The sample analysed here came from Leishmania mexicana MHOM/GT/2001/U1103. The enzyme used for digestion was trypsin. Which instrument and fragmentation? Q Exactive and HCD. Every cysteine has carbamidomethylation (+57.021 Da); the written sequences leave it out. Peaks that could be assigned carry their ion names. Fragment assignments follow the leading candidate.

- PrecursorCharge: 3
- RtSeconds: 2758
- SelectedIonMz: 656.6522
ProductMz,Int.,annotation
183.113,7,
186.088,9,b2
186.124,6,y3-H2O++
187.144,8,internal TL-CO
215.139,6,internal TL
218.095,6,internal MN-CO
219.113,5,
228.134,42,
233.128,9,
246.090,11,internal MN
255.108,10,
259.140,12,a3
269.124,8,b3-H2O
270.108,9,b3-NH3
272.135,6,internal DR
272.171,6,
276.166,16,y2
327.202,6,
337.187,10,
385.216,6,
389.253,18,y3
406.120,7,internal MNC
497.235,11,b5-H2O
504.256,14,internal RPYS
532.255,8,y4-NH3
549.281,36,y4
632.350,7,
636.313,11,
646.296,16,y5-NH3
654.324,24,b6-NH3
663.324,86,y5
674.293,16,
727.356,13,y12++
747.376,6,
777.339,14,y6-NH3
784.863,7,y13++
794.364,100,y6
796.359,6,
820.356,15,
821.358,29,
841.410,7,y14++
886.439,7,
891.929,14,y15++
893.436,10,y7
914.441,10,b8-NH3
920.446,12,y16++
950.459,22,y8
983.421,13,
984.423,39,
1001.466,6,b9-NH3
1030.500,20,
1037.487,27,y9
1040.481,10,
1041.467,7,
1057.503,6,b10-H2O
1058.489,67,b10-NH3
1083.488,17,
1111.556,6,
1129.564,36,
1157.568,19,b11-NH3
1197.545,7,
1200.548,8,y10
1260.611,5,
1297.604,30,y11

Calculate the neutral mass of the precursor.
Neutral mass = 3 × (m/z − 1.00728) = 1966.935 Da.

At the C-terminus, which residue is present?
Arginine, written R.

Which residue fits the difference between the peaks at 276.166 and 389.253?
The residue mass of leucine or isoleucine (L/I) is 113.084, which matches the gap of 113.087.

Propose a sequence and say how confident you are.
QGTLDRPYSGVMNCLTR, 99%

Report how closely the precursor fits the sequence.
m/z (calc) = 656.6524; error = -0.3 ppm.